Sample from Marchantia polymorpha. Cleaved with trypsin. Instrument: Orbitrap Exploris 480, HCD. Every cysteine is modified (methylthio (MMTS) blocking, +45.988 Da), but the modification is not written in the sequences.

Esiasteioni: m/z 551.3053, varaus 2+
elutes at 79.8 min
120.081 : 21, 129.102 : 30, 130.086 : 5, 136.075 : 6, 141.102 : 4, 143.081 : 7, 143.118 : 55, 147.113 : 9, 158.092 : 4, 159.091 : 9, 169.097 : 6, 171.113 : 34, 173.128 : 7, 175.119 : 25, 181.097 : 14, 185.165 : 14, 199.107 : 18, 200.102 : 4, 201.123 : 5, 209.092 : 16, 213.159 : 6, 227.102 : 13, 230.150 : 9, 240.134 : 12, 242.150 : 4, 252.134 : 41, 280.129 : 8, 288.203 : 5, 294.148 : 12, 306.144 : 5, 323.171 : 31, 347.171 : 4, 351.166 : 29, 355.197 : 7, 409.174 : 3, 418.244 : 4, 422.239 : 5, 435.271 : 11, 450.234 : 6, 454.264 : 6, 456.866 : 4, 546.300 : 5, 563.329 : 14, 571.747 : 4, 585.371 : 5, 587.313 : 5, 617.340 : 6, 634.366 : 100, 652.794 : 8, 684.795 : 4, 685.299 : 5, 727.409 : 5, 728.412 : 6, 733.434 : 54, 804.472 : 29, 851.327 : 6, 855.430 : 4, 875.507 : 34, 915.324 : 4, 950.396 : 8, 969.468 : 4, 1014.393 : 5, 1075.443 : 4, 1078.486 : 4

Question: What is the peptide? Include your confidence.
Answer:
* EPAAVAQFLR (99%)

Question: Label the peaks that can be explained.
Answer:
ion	m/z
y1	175.119
y2	288.203
y3	435.271
y4	563.329
y5	634.366
y6	733.434
y7	804.472
y8	875.507
b2	227.102
y1-NH3	158.092
y3-NH3	418.244
y4-NH3	546.300
y5-NH3	617.340
b2-H2O	209.092
b3-H2O	280.129
b4-H2O	351.166
b5-H2O	450.234
a2	199.107
internal-PA-CO	141.102
internal-AA	143.081
internal-AV-CO	143.118
internal-PA	169.097
internal-AV	171.113
internal-AQ	200.102
internal-PAA	240.134
internal-AAV	242.150
internal-AQF	347.171
Imm-F	120.081

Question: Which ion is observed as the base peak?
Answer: Peak m/z 634.366 -> y5: the last 5 residues (AQFLR), charge 1+.

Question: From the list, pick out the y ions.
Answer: y1, y2, y3, y4, y5, y6, y7 and y8.

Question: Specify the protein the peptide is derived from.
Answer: SEC7 domain-containing protein (Mp_7g11590, A0AAF6BYG9), residues 642 to 651 (other genes whose proteins hold it: 1).

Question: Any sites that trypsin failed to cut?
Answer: Zero.